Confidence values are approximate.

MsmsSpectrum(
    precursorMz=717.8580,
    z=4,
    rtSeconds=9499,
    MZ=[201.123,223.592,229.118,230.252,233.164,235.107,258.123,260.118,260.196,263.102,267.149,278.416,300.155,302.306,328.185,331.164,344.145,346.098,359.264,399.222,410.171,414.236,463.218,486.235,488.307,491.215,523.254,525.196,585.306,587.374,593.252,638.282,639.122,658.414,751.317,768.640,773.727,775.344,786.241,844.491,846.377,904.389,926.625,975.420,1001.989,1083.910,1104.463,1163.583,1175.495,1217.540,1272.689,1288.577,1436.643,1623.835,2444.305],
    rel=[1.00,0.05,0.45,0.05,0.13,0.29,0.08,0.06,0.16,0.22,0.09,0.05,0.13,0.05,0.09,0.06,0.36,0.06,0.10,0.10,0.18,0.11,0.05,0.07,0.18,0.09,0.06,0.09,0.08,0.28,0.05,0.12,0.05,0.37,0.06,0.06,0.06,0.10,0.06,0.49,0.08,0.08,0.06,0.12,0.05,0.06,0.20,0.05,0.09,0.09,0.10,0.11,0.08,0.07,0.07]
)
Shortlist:
  DIDFFIAEFFDHVEEAVWAVEVLK	99%
Modified residues: none; Precursor mass error: -1.0 ppm; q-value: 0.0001; Measured neutral mass: 2867.403 Da; Order not fixed by the main ion series: D1-I2, I6-F10, D11-V13, E14-V17, L23-K24
Interpreted peaks:
  201.123 a2
  229.118 b2
  235.107 DF-CO internal
  258.123 WA internal
  260.196 y2
  263.102 DF internal
  300.155 EAV internal
  328.185 VEV internal
  344.145 b3
  359.264 y3
  399.222 AVEV internal
  410.171 DFF internal
  414.236 y7-NH3(2+)
  463.218 a4
  486.235 EAVW internal
  488.307 y4
  491.215 b4
  523.254 IDFF internal
  587.374 y5
  638.282 b5
  658.414 y6
  844.491 y7
  1272.689 y11
  1623.835 y14

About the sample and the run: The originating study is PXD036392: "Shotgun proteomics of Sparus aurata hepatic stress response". In terms of species, the sample is from Sparus aurata. Sample conditions: material: liver; trial: overcrowding; time: 54 days. Cleaved with trypsin. Recorded on Q Exactive.